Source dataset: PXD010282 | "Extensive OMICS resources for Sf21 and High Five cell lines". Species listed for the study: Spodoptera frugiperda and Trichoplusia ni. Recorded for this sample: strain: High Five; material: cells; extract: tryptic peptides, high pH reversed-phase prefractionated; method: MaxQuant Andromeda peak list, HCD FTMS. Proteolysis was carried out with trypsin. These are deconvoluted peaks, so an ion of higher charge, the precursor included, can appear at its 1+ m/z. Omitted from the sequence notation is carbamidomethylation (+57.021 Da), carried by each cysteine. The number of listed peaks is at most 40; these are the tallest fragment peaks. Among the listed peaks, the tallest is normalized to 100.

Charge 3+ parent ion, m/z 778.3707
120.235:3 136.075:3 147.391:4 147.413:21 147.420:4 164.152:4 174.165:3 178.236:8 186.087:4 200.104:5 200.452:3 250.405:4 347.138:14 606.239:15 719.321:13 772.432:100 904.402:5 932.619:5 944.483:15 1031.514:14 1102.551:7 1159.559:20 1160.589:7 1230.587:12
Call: M(+15.99)QAMQIGQAQAGASGDPGSSVIGR, fairly high, 85%
Monoisotopic mass: 2332.0900 Da
Precursor mass error: +0.1 ppm
Matched intensity: 72%
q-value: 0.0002
Protein: Piwi-like protein Siwi (LOC113497222, A0A7E5VWI4)
Protein positions: 97-120
Taxon: Trichoplusia ni
Precursor neutral mass: 2332.090 Da
Order not shown by the fragments: M1-A3, M4-Q5, G7-Q8, A9-A11, G15-D16, P17-R24
Annotation: internal GQ at 186.087 | internal QA at 200.104 | b3 at 347.138 | b5 at 606.239 | b6 at 719.321 | y8 at 772.432 | b8 at 904.402 | y10 at 944.483 | y11 at 1031.514 | y12 at 1102.551 | y13 at 1159.559